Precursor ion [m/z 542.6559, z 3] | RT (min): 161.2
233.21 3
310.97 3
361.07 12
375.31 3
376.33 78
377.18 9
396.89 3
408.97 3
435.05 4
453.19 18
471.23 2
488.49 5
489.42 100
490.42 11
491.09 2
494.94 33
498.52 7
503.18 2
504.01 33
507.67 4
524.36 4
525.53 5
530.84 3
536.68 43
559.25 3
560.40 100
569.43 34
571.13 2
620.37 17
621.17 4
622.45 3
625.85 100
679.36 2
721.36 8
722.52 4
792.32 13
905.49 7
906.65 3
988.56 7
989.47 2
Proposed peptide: (tmt)-NFMGLLTMLK(tmt) (99%)
Mods: a TMT 6/10/11-plex tag on the N-terminus and a TMT 6/10/11-plex tag on K10
Chemical formula: C69[13C]8H130N14[15N]2O17S2
Calculated monoisotopic mass: 1624.9450 Da
Error: +0.5 ppm
Share of listed intensity explained: 93%
Backbone bonds with an ion: 8 of 9
From protein: HECT E3 ubiquitin ligase (PAPYR_1323, A0ABQ8UTH5)
Organism: Paratrimastix pyriformis
Peak annotations: 361.07 [y4++]; 376.33 [y1]; 377.18 [y1 M+1]; 396.89 [b5++]; 453.19 [b6++]; 471.23 [y2-H2O]; 489.42 [y2]; 490.42 [y2 M+1]; 491.09 [b2]; 494.94 [b7-H2O++]; 504.01 [b7++]; 536.68 [p-H2O+++]; 560.40 [b8-H2O++]; 569.43 [b8++]; 620.37 [y3]; 621.17 [y3 M+1]; 622.45 [b3]; 625.85 [b9++]; 679.36 [b4]; 721.36 [y4]; 722.52 [y4 M+1]; 792.32 [b5]; 905.49 [b6]; 906.65 [b6 M+1]; 988.56 [b7-H2O]; 989.47 [b7-H2O M+1]

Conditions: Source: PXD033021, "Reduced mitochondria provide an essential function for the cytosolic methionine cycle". Source organism: Paratrimastix pyriformis. Conditions of this sample: material: cells; tmt channels: differential centrifugation subcellular fractions (LOPIT). Cleaved with trypsin. Instrument = Orbitrap Fusion; fragmentation = CID. Fragment tolerance: 0.5 m/z.